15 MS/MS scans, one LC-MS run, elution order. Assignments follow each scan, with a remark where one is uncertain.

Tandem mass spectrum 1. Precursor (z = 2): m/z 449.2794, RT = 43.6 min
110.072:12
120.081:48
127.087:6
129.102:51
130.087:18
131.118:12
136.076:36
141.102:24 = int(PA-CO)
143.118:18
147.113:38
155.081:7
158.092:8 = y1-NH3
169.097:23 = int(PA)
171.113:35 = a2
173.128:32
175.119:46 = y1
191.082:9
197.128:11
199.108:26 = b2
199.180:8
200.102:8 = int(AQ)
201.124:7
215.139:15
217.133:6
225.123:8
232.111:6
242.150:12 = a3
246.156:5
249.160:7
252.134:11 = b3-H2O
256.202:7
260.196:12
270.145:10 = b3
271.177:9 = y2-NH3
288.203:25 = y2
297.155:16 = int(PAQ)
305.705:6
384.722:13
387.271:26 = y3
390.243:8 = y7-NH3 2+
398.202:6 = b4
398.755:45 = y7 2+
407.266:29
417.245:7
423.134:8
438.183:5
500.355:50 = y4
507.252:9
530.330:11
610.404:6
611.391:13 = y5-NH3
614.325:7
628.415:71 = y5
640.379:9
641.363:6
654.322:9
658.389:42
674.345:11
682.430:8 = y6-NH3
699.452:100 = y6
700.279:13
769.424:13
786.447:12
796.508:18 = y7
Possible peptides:
1. TPAQIVLR 98%

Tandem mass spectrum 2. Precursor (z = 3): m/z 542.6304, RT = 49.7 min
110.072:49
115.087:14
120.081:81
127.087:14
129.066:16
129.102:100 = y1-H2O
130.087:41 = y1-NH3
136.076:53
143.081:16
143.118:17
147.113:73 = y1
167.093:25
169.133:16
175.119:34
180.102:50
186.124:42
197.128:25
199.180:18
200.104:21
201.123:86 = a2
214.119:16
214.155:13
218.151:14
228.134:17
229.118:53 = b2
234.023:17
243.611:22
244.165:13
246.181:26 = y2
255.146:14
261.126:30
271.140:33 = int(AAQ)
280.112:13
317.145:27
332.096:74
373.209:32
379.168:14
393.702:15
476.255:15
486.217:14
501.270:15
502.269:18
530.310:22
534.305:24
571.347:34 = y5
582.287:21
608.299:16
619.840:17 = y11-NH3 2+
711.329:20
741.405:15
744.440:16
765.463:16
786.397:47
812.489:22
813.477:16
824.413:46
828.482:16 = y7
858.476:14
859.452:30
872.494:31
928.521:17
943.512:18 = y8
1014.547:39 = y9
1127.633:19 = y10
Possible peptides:
1. VEAAQIADEKPVEVK 99%

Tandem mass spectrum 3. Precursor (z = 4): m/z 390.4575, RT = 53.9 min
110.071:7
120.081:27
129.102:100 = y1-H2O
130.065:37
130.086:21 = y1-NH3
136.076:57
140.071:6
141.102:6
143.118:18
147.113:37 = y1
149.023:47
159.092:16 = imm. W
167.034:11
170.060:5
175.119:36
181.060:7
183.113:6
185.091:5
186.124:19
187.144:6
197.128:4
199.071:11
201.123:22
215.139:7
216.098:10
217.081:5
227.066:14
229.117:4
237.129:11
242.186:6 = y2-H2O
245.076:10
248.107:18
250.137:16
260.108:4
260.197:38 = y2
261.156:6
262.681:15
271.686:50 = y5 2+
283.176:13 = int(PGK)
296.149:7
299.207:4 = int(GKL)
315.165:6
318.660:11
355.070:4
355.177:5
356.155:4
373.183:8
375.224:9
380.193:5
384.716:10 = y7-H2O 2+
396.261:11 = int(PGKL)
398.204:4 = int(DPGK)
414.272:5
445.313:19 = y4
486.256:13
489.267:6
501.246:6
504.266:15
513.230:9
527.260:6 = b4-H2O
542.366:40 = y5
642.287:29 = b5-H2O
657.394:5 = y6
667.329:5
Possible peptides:
1. ETKWDIEDPGKLK 90%

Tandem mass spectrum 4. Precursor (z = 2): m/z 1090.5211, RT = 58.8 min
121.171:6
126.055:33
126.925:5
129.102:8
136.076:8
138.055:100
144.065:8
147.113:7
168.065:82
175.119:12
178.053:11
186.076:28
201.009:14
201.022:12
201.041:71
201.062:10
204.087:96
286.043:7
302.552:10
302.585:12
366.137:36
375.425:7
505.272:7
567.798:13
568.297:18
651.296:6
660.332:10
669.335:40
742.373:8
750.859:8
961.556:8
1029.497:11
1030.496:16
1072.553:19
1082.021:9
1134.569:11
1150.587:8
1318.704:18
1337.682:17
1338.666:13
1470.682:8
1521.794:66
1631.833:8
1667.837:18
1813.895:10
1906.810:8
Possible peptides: unidentified

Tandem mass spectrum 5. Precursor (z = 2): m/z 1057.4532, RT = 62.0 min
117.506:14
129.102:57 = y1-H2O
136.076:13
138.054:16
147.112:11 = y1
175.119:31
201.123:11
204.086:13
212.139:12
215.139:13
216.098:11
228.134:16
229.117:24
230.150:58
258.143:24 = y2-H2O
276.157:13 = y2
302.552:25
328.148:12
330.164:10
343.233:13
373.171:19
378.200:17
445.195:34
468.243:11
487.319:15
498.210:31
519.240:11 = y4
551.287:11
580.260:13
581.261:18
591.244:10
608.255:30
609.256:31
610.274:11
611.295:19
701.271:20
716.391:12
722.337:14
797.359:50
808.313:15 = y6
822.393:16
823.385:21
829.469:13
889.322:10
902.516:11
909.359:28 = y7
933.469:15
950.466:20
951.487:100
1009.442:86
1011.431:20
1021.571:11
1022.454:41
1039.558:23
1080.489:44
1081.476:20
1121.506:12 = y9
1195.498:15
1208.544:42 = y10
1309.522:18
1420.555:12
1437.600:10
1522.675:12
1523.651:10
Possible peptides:
1. STDQC(cam)SNISVLTC(cam)ENEEK 99%

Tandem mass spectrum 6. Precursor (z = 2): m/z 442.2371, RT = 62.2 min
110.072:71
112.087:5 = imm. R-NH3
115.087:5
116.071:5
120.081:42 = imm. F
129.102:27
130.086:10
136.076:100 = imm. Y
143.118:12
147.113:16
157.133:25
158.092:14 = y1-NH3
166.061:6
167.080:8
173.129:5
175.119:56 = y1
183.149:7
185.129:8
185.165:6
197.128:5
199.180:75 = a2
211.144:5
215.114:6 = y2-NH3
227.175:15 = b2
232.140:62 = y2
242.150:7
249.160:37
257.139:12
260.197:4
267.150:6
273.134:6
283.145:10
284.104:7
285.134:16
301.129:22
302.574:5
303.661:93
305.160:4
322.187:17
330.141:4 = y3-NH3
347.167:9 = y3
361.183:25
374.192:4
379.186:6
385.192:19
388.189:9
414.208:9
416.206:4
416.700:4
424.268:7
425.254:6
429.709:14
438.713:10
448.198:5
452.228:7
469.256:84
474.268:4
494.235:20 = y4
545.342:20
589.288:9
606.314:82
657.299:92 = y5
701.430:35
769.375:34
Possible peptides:
1. LIYFDGR 85%

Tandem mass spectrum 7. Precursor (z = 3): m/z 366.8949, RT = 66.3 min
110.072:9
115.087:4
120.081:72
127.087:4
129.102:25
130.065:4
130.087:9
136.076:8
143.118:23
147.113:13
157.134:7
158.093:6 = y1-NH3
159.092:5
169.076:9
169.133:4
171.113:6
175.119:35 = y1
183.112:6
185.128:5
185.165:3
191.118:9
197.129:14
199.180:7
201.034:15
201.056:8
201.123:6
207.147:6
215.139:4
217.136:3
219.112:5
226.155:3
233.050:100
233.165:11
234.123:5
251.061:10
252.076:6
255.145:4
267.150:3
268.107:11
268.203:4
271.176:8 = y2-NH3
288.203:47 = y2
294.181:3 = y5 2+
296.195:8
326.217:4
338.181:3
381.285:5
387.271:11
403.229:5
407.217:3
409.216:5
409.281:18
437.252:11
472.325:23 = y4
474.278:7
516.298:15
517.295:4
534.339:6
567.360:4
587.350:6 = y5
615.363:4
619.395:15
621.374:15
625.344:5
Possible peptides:
1. KNIRDAIIR 50%

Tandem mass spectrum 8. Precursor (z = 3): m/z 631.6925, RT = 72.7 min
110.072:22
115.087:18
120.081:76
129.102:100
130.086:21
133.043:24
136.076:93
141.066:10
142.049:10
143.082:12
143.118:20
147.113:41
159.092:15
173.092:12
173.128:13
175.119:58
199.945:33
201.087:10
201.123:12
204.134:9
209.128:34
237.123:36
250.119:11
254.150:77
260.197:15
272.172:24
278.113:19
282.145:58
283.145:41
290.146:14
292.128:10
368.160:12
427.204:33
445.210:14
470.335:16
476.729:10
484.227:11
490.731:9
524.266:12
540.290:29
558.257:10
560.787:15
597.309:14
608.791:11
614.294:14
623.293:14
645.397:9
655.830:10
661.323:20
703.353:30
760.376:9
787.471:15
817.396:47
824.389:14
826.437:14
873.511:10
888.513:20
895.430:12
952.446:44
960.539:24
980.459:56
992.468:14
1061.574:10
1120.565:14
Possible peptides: unidentified

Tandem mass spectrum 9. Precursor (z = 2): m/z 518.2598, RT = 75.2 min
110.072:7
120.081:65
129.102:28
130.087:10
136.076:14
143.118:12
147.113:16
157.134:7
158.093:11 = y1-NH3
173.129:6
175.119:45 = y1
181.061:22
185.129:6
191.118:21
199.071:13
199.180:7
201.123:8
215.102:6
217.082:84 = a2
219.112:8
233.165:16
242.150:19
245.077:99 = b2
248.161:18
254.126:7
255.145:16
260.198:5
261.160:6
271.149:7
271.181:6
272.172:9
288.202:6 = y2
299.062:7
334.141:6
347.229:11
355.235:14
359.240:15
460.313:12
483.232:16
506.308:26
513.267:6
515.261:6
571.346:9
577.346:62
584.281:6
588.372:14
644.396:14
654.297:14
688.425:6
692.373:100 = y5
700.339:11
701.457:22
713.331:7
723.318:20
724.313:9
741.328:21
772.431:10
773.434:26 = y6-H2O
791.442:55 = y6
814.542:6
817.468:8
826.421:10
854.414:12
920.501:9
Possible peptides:
1. DEVKEM(ox)IR 70%
Likely interfering peptide: NRPDNGSLLQLVTK, charge 3, m/z 518.96; its peaks: y1 147.11, y2 248.16, b2 271.15, y3 347.23, y4 460.31, b4 483.23, y5 588.37, b6 654.30, y6 701.46, b7 741.33, y7 814.54, b8 854.41

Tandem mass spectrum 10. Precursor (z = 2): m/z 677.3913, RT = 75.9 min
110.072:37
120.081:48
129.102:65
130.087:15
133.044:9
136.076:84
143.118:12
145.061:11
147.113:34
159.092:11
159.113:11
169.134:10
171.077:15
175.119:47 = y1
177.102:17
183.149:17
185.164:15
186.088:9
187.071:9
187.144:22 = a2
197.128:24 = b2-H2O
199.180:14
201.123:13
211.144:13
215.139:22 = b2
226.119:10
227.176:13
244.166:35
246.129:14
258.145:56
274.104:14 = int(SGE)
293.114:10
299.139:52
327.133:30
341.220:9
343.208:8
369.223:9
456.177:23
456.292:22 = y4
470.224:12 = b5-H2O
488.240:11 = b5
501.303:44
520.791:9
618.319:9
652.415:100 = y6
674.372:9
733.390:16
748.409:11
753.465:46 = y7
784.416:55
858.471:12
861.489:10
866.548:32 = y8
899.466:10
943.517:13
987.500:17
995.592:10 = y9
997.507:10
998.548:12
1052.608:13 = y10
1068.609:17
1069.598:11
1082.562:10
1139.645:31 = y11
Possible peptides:
1. LTSGELTPVPIAR 99%

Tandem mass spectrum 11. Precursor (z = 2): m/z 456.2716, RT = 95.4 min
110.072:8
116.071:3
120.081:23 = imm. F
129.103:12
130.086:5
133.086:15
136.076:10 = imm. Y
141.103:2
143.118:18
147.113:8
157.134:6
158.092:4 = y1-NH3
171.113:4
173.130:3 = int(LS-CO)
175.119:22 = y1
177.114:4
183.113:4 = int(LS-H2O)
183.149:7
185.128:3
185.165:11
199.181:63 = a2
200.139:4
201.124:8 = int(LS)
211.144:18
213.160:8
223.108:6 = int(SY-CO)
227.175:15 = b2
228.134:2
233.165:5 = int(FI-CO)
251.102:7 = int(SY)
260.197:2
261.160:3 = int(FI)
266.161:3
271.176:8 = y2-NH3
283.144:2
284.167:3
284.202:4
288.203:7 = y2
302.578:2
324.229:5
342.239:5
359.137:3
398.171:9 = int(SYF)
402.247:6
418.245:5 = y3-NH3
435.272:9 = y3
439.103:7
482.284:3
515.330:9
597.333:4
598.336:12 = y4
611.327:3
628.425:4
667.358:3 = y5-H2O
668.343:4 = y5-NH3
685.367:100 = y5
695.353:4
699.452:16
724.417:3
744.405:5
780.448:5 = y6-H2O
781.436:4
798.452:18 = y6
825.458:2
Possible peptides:
1. LLSYFIR 98%

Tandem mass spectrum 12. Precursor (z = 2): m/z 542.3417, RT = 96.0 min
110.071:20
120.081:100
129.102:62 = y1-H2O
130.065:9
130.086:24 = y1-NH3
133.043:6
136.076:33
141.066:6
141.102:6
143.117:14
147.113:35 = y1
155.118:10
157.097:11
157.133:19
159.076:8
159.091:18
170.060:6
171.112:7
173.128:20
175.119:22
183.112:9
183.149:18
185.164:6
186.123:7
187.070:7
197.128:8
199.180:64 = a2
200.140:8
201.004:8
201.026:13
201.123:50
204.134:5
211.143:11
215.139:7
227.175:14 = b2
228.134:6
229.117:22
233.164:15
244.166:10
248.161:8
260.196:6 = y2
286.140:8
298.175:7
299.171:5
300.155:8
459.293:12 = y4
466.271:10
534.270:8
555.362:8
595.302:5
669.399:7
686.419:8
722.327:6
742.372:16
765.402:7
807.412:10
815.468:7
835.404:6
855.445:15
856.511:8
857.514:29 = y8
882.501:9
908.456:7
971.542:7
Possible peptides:
1. LIGELVAQLK 60%

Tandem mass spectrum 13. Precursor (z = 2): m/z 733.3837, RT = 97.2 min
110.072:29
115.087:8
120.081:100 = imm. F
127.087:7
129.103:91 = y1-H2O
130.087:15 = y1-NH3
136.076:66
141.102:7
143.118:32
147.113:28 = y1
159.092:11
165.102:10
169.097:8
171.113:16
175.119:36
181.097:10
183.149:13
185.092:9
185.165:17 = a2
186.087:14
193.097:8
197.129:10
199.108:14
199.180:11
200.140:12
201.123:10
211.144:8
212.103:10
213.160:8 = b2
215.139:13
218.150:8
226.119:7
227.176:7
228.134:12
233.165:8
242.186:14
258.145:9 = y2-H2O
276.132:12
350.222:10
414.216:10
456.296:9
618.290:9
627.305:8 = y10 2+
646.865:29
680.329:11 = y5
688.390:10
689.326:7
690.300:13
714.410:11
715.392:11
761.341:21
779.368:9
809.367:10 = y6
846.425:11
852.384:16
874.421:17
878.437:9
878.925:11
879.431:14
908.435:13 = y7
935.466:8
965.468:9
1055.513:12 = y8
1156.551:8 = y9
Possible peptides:
1. VLPTFVEFQEEK 95%

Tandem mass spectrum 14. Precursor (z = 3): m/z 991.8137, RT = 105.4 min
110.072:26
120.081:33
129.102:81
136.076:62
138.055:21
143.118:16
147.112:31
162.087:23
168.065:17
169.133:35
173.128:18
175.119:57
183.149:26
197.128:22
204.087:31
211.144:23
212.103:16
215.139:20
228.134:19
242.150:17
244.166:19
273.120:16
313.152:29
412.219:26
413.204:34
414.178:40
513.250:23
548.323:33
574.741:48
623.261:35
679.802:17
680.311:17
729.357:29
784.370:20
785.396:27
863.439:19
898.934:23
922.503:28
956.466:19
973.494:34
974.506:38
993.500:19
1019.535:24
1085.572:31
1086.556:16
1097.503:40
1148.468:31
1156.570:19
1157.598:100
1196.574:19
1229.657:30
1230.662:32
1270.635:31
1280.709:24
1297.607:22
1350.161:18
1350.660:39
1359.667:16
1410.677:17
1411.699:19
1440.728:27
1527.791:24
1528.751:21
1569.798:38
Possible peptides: no peptide assigned

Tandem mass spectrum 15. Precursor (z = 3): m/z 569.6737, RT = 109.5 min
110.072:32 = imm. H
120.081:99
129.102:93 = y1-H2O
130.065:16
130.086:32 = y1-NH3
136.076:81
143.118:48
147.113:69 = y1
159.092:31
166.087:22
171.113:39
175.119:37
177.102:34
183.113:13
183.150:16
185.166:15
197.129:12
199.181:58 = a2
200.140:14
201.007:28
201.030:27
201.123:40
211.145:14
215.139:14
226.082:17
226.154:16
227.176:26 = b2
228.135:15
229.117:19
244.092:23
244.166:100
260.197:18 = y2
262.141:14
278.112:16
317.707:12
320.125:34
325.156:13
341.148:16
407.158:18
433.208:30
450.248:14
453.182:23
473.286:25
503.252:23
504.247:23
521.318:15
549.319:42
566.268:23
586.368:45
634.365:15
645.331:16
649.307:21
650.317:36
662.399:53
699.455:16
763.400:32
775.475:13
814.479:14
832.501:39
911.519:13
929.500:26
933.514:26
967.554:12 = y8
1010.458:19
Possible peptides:
1. IIAVETLTHINELLK 70%
Likely interfering peptide: GVVHGVLLGLENYIPK, charge 3, m/z 570.00; its peaks: y2 244.17, b5 450.25, b7 662.40, y6 763.40, b9 832.50

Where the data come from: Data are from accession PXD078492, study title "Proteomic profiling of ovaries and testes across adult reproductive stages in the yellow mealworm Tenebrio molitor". The biological material was derived from Tenebrio molitor. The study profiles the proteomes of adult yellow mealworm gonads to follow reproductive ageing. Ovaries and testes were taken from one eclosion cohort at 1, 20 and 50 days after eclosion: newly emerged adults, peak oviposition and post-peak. Digest: trypsin. Instrument: Q Exactive HF, HCD.